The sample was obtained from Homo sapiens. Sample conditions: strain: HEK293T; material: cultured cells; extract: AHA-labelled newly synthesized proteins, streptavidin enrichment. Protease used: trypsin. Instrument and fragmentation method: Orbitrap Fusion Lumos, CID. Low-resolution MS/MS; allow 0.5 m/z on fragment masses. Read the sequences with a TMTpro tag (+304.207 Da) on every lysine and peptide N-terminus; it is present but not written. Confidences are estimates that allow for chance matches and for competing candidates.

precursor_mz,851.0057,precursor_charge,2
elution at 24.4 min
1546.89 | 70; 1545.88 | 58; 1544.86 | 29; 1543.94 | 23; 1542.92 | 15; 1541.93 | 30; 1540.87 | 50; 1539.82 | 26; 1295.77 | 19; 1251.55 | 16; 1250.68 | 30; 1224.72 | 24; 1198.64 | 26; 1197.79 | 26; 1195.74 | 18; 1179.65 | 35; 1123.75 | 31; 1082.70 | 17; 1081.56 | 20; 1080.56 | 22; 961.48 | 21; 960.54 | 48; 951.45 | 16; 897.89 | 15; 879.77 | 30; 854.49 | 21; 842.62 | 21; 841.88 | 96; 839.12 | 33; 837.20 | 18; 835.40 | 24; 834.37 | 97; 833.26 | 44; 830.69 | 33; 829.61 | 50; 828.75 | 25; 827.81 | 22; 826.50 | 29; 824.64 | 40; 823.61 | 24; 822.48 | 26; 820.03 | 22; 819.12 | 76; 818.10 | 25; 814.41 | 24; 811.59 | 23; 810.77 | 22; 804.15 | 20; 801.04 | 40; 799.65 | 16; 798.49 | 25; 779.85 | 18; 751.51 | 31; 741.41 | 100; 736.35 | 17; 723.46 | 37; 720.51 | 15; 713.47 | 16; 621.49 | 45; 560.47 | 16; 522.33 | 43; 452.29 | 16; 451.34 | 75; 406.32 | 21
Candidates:
#1 TATYLPEVAK [99%]
PTMs: only the fixed ones; Theoretical neutral mass: 1700.0006 Da; Error: -2.2 ppm; Bond coverage: 9 of 9; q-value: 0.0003
Fragment assignments:
  741.41 b4
  841.88 p-H2O++
  451.34 y1
  960.54 y6
  621.49 y3
  522.33 y2
  723.46 b4-H2O
  1179.65 b8
  1123.75 y7
  1250.68 b9
  826.50 a5
  1224.72 y8
  1080.56 b7
  854.49 b5
  961.48 y6 isotope
  406.32 b1
  1295.77 y9
  1251.55 b9 isotope
  560.47 b3-H2O
  713.47 a4
  951.45 b6
  452.29 y1 isotope